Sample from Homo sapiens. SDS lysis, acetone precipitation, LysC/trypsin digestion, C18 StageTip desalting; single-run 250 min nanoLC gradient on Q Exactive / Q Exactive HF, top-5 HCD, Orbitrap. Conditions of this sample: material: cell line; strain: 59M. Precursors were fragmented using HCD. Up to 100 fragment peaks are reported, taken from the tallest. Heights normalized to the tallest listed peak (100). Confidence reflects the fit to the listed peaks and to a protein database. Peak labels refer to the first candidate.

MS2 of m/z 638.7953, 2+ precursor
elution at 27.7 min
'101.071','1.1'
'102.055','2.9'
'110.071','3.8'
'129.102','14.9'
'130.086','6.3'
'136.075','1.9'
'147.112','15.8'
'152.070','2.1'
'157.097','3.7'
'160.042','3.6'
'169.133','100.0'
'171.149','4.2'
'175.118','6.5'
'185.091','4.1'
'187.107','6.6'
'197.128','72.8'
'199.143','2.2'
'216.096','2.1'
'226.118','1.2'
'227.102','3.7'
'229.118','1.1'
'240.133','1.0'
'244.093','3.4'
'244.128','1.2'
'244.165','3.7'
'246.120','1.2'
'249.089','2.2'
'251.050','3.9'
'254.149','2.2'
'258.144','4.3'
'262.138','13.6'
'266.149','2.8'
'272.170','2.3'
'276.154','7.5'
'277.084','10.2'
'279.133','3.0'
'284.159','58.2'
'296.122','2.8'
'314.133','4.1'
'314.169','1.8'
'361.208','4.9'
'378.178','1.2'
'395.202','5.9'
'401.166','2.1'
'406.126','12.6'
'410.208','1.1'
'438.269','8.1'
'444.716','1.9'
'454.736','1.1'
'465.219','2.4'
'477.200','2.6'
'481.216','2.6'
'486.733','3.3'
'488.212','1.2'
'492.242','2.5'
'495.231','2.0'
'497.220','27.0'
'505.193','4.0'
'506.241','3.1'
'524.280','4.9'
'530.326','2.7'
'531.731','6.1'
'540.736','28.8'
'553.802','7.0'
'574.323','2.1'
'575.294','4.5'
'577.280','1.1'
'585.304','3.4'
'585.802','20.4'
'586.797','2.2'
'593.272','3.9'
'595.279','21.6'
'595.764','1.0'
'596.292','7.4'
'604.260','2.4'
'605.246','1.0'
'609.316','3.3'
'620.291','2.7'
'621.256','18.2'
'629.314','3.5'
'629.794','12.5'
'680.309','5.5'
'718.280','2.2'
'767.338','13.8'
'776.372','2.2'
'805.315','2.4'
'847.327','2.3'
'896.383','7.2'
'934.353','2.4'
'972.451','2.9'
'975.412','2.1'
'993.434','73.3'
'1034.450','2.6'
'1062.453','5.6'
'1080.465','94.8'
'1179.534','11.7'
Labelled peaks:
- y1 +K, 147.11
- y2 +E, 276.15
- y4 +TE, 506.24
- y5 +S, 593.27
- y6 +S, 680.31
- y7 +S, 767.34
- y8 +E, 896.38
- y9 +P, 993.43
- y9 2+, 497.22
- y10 +S, 1080.47
- y10 2+, 540.74
- y11 +V, 1179.53
- b2 +PV, 197.13
- b3 +S, 284.16
- y1-H2O, 129.10
- y1-NH3, 130.09
- y2-H2O, 258.14
- y9-H2O 2+, 488.21
- y10-H2O, 1062.45
- y10-H2O 2+, 531.73
- b3-H2O, 266.15
- b5-H2O, 492.24
- a2, 169.13
- p-H2O 2+, 629.79
- internal SP-CO, 157.10
- internal SP, 185.09
- internal VS, 187.11
- internal PE, 227.10
- internal SPE-H2O, 296.12
- internal SPE, 314.13
- internal SPES, 401.17
- imm(E), 102.06
Peptide matches:
1. PVSPESSSTEEK (very high, 99%)
Molecular formula: C52H85N13O24
Error: -5.5 ppm
Protein match: Sequestosome-1 (SQSTM1, Q13501)
Protein's organism: Homo sapiens
Observed mass: 1275.576 Da
Order not fixed by the main ion series: T9-E10